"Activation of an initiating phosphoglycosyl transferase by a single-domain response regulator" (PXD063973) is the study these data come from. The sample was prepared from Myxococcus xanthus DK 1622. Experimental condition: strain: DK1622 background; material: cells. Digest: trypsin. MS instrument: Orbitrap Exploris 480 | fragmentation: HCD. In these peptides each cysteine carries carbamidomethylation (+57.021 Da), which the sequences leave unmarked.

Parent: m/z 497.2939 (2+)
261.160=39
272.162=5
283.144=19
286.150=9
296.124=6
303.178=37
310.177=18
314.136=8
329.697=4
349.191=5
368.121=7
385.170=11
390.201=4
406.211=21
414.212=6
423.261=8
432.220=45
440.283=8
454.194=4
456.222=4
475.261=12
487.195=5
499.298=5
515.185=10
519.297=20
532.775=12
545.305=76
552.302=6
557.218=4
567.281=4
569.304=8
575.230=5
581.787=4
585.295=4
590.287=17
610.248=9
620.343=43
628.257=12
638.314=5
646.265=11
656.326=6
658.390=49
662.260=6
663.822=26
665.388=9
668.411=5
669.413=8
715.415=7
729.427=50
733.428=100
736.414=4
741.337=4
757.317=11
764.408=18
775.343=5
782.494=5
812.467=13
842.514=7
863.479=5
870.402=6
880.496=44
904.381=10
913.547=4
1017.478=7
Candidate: IFLTIGMAK
Assignment confidence: 99%
Modified residues: none
Elemental formula: C47H80N10O11S
Monoisotopic mass: 992.5729 Da
Matched intensity: 30%
Bonds covered: 6 of 8
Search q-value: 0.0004
Taxon: Myxococcus xanthus
What each peak is:
261.16	b2
272.16	internal-TIG
349.19	y3
406.21	y4
519.30	y5
620.34	y6
715.42	y7-18
733.43	y7
880.50	y8
Probable second peptide in the scan: SSSPSEALALLEQR/3 at m/z 496.59, with y2 303.18, y3 432.22, y4 545.31, b6 575.23, b7 646.27, y5 658.39, y6 729.43, y7 842.51, y8 913.55